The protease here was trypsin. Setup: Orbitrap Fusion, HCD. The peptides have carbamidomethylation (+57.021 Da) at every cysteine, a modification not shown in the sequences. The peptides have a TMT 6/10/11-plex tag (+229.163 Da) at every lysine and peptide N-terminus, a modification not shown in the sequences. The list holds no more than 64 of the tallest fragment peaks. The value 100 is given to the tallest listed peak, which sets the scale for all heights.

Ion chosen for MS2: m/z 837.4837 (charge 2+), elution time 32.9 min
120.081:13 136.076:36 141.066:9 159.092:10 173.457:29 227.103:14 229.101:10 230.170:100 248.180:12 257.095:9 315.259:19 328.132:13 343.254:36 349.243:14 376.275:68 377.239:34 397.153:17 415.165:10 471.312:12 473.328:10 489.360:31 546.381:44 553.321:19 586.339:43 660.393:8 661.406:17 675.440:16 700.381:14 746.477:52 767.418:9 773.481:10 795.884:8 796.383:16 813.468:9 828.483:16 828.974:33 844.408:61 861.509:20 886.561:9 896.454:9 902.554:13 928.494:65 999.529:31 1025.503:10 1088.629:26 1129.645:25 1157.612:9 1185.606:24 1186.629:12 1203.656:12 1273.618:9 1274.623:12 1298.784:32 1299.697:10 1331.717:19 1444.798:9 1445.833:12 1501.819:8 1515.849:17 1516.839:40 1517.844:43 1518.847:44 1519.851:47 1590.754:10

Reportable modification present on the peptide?
Nope.

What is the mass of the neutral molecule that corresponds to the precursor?
By the relation M = (m/z − 1.00728) × 2, M is 1672.953 Da.

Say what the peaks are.
159.092 is imm(W); 230.170 is intact tag; 315.259 is a1; 343.254 is b1; 376.275 is y1; 471.312 is b2; 489.360 is y2; 586.339 is b3; 675.440 is y3; 700.381 is b4; 746.477 is y4; 813.468 is b5; 828.483 is prec-H2O^2; 828.974 is prec-NH3^2; 861.509 is y5; 928.494 is b6; 999.529 is b7; 1088.629 is y7; 1157.612 is a8; 1185.606 is b8; 1186.629 is y8-NH3; 1203.656 is y8; 1331.717 is y9

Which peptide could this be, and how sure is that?
IQDNLDAWLK
Probability: 99%
Lower-ranked matches: n/a

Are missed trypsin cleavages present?
No.